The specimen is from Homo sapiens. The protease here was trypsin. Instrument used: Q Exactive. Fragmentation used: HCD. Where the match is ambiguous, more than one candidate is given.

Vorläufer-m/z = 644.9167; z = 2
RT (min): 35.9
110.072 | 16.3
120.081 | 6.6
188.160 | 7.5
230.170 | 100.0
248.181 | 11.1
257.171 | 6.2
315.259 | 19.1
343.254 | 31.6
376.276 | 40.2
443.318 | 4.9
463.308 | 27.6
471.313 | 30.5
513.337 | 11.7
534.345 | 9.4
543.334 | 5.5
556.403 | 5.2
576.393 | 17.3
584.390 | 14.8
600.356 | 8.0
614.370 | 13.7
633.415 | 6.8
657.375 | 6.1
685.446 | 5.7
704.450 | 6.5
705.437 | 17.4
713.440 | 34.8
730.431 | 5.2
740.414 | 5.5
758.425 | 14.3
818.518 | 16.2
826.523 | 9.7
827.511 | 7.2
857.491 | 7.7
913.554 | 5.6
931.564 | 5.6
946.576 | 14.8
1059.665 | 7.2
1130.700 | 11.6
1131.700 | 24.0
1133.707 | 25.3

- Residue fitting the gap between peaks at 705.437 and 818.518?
  Taking the difference yields 113.081, in agreement with leucine or isoleucine (L/I), residue mass 113.084.

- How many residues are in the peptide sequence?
  Length: 7 residues.

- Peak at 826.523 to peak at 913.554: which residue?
  A difference of 87.031 is observed; it matches serine (S), residue mass 87.032.

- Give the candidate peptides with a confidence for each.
  - (+229.16)-LQLELSK(+229.16) - 0.99

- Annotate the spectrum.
  230.170 tag ion; 376.276 y1; 713.440 b4; 343.254 b1; 471.313 b2; 463.308 y2; 315.259 a1; 705.437 y4; 576.393 y3; 818.518 y5; 946.576 y6; 826.523 b5; 685.446 a4; 913.554 b6; 556.403 a3; 443.318 a2

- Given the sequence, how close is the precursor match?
  That is an error of +1.6 ppm, since the calculated m/z is 644.9157.